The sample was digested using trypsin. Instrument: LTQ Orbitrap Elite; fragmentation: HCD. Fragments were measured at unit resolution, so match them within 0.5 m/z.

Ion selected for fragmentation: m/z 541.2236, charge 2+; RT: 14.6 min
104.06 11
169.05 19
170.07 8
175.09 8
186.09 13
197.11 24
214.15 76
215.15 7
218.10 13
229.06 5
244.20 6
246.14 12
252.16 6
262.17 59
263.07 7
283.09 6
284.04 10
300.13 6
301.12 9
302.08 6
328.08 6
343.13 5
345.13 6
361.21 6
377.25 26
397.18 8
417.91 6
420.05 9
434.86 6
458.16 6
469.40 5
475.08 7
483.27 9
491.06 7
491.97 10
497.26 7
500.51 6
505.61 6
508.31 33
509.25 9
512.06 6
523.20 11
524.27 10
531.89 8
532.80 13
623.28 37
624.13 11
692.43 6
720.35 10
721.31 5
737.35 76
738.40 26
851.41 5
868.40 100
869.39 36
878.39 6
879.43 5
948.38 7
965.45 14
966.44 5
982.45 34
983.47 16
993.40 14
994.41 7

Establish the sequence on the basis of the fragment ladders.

The neutral mass calculated from the precursor m/z 541.2236 and charge 2+ is 1080.433 Da.

y series, C-terminal residue first, counted from water plus a proton (19.018):
y1 175.09: +156.07 = R
y2 262.17: +87.08 = S
y3 377.25: +115.08 = D
y4 508.31: +131.06 = M
y5 623.28: +114.97 = D
y6 737.35: +114.07 = N
y7 868.40: +131.05 = M
y8 982.45: +114.05 = N
From the final y ion to the whole peptide (MH+): 98.99 = V

b series, read from the N-terminus, beginning at a proton (1.007):
b2 214.15: +213.14 = possibly G + R, or N + V (order not shown)
b3 345.13: +130.98 = M

Calculated mass 1080.433 Da; matched peptide VNMNDMDSR.

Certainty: high
Identified fragments: 175.09 = y1 +R | 262.17 = y2 +S | 377.25 = y3 +D | 508.31 = y4 +M | 623.28 = y5 +D | 737.35 = y6 +N | 868.40 = y7 +M | 434.86 = y7++ | 982.45 = y8 +N | 491.97 = y8++ | 214.15 = b2 +VN | 345.13 = b3 +M | 244.20 = y2-H2O | 720.35 = y6-NH3 | 851.41 = y7-NH3 | 965.45 = y8-NH3 | 197.11 = b2-NH3 | 328.08 = b3-NH3 | 186.09 = a2 | 104.06 = immonium M | 509.25 = y4 13C | 624.13 = y5 13C | 721.31 = y6-NH3 13C | 738.40 = y6 13C | 869.39 = y7 13C | 966.44 = y8-NH3 13C | 983.47 = y8 13C